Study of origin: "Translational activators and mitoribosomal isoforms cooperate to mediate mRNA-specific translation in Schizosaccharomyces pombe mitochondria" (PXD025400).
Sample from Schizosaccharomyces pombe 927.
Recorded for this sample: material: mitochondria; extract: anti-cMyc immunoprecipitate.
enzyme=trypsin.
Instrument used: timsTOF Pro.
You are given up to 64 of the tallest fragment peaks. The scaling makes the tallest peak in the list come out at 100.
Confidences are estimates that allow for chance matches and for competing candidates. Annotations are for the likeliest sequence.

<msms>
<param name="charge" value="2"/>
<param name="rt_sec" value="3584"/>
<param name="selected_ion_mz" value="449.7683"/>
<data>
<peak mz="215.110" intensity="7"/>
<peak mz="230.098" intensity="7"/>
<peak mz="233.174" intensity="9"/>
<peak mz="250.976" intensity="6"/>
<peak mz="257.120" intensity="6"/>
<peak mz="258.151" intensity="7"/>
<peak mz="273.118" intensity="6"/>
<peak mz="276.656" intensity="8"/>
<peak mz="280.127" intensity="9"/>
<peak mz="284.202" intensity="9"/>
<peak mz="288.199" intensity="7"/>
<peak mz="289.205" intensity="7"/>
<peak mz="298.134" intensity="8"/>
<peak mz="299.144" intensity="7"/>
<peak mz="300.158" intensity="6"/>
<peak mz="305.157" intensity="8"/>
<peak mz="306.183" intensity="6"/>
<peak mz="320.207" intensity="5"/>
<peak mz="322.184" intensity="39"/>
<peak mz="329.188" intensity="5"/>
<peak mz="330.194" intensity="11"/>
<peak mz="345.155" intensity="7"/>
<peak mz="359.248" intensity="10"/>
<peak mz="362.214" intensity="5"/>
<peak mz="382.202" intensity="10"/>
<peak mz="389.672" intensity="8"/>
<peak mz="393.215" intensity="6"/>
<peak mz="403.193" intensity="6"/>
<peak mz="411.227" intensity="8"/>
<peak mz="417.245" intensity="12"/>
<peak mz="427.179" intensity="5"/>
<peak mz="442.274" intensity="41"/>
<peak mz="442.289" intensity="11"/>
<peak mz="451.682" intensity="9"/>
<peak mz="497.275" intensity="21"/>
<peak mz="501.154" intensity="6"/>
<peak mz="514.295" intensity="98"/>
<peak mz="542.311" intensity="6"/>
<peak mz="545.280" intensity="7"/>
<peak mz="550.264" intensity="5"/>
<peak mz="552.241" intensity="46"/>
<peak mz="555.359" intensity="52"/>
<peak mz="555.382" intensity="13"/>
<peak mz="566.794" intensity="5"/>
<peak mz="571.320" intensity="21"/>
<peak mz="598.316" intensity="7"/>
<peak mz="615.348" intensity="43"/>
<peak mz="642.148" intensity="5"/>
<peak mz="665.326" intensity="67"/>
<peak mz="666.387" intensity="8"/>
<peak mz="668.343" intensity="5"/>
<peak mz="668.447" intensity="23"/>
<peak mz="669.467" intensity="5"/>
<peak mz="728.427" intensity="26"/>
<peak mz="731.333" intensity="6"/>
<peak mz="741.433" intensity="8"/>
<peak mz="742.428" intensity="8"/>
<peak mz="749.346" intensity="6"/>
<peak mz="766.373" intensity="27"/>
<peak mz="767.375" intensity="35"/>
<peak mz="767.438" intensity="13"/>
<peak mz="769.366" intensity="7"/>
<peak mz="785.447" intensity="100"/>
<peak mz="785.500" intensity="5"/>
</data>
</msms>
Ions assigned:
288.20  y2 +LR
417.25  y3 +E
514.30  y4 +P
615.35  y5 +T
728.43  y6 +L
785.45  y7 +G
497.28  y4-NH3
598.32  y5-NH3
767.44  y7-H2O
First choice: LGLTPELR
ID confidence: 99%
Mods: none
Monoisotopic mass: 897.5284 Da
Backbone bonds with an ion: 6 of 7
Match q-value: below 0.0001
Protein: Uncharacterized oxidoreductase C1739.08c (SPCC1739.08c, O74470)
Protein's organism: Schizosaccharomyces pombe
Neutral mass: 897.522 Da
Order not fixed by the main ion series: L7-R8